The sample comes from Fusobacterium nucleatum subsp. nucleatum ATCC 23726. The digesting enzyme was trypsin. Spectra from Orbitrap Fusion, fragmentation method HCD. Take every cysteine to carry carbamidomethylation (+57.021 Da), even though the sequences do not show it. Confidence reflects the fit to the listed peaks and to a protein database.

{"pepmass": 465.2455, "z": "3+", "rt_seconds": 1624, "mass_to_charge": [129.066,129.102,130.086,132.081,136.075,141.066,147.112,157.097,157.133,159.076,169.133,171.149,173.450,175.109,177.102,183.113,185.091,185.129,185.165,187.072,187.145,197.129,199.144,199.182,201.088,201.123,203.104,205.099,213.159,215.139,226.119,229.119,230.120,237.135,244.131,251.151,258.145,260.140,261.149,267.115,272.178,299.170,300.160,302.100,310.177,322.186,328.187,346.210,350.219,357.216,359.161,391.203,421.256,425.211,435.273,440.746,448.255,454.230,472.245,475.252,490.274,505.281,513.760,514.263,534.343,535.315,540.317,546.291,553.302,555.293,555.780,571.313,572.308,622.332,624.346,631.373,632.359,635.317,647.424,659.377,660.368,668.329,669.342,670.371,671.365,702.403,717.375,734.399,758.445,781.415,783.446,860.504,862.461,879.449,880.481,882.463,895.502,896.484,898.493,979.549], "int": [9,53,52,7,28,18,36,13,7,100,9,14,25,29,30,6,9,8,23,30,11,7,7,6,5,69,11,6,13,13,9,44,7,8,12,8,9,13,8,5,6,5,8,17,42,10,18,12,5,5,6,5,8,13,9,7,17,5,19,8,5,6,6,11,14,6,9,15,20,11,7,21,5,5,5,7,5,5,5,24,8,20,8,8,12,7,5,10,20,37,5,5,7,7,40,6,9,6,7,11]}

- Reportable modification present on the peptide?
  None to report.

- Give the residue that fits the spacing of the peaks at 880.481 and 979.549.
  The separation is 99.068, consistent with valine (V) at residue mass 99.068.

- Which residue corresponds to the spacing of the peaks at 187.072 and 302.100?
  Gap: 115.028 | Match: aspartate (D) | Residue mass: 115.027

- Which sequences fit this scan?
  DADLVVLDKDYK
P(correct): 99%
Next best: nothing close

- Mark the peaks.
  147.112: y(1); 310.177: y(2); 425.211: y(3); 553.302: y(4); 668.329: y(5); 781.415: y(6); 391.203: y(6)^2; 880.481: y(7); 440.746: y(7)^2; 979.549: y(8); 490.274: y(8)^2; 187.072: b(2); 302.100: b(3); 129.102: y(1)-H2O; 130.086: y(1)-NH3; 862.461: y(7)-H2O; 159.076: a(2); 328.187: internal DLV; 357.216: internal LDK; 472.245: internal LDKD; 136.075: imm. Y
Likely also present: TTLALHVIAEAQK [z=3] - 203.104: b(2); 346.210: y(3); 475.252: y(4); 546.291: y(5); 659.377: y(6); 758.445: y(7); 895.502: y(8)